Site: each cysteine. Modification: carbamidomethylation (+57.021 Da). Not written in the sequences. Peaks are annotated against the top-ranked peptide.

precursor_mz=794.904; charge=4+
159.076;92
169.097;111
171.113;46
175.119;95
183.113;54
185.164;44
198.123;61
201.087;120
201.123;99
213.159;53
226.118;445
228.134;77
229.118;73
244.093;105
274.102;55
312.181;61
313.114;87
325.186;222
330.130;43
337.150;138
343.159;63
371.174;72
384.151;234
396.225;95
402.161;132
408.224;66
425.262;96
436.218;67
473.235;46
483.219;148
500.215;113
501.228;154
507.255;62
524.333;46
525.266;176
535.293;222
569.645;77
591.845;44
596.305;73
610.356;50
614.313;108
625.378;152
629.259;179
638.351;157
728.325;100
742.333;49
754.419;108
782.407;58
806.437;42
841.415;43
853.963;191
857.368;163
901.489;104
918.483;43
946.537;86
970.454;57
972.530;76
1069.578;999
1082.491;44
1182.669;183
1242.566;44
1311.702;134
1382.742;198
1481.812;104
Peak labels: 175.12 -> y1 | 312.18 -> y2 | 425.26 -> y3 | 524.33 -> y4 | 625.38 -> y5 | 754.42 -> y6 | 901.49 -> y7 | 972.53 -> y8 | 1069.58 -> y9 | 535.29 -> y9++ | 1182.67 -> y10 | 1311.70 -> y11 | 1382.74 -> y12 | 1481.81 -> y13 | 853.96 -> y15++ | 569.65 -> y15+++ | 918.48 -> y16++ | 159.08 -> b2 | 274.10 -> b3 | 402.16 -> b5 | 501.23 -> b6 | 614.31 -> b7 | 782.41 -> b9 | 1242.57 -> b13 | 313.11 -> b4-H2O | 384.15 -> b5-H2O | 483.22 -> b6-H2O | 596.31 -> b7-H2O | 473.24 -> a6 | 169.10 -> internal-PA | 171.11 -> internal-AV | 183.11 -> internal-TV-H2O | 185.16 -> internal-VL-CO | 198.12 -> internal-PQ-CO | 201.09 -> internal-AE | 201.12 -> internal-TV | 213.16 -> internal-VL | 226.12 -> internal-PQ | 228.13 -> internal-QV | 229.12 -> internal-EV | 244.09 -> internal-ADG | 325.19 -> internal-PQV | 330.13 -> internal-AEE | 343.16 -> internal-DGAV | 371.17 -> internal-PAMA | 396.23 -> internal-PQVA | 500.22 -> internal-PAMAE | 525.27 -> internal-PQVAE | 629.26 -> internal-PAMAEE | 638.35 -> internal-PQVAEL
Assignment: SADGAVLPAMAEEVEPQVAELPAFETVLHR
Probability: 0.99
Chemical formula: C140H222N36O46S | Theoretical neutral mass: 3175.5860 Da | Share of listed intensity explained: 87% | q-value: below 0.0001 | Protein: Uncharacterized protein (SPOA0123, Q5LLA3) | Organism: Ruegeria pomeroyi | Neutral mass: 3175.587 Da | Residues the ladder does not order: S1-A2, G4-A5, P8-A9, M10-E13, P16-Q17

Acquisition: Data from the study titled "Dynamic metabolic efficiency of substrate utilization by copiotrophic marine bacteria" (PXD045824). Organisms in this study: Alteromonas macleodii and Ruegeria pomeroyi DSS-3. Sample details: strain: DSS-3; material: cells; medium: glucose + acetate. The peptides come from proteins digested with trypsin. Measured on Orbitrap Fusion.